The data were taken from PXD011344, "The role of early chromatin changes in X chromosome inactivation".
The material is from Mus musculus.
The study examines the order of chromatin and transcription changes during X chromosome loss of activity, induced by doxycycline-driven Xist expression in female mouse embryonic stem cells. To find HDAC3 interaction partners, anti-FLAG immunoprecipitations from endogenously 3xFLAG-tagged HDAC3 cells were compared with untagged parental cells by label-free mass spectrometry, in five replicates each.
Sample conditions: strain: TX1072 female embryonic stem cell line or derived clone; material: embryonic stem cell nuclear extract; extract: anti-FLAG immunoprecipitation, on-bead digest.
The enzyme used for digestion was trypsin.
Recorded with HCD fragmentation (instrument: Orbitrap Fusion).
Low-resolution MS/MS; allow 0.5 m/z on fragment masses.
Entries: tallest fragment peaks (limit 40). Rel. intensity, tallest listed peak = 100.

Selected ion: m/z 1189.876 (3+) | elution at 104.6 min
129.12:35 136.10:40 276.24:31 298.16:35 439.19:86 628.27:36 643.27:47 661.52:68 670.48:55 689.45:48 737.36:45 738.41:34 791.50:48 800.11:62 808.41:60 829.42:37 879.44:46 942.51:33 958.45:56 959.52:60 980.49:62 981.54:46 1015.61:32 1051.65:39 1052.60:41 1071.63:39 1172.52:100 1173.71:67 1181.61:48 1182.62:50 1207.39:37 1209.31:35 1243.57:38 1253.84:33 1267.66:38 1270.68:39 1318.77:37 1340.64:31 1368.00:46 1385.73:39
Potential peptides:
1. HD(-h2o)SEQDNSDNNTIFVQGLGENVTIESVADYFK (prob. 10%)
2. HDSEQD(-h2o)NSDNNTIFVQGLGENVTIESVADYFK (prob. 10%)
3. HDS(-h2o)EQDNSDNNTIFVQGLGENVTIESVADYFK (prob. 5%)
4. HDSE(-h2o)QDNSDNNTIFVQGLGENVTIESVADYFK (prob. 5%)
The fragments leave the site open.
Measured neutral mass: 3566.606 Da
What each peak is for the leading candidate:
129.12: y1-H2O
136.10: Imm-Y
276.24: y2-H2O
643.27: y5
670.48: b12 2+
808.41: b7
829.42: y7
942.51: b17 2+
958.45: y8
1071.63: y9
1172.52: y10
1173.71: y10 iso1
1385.73: y12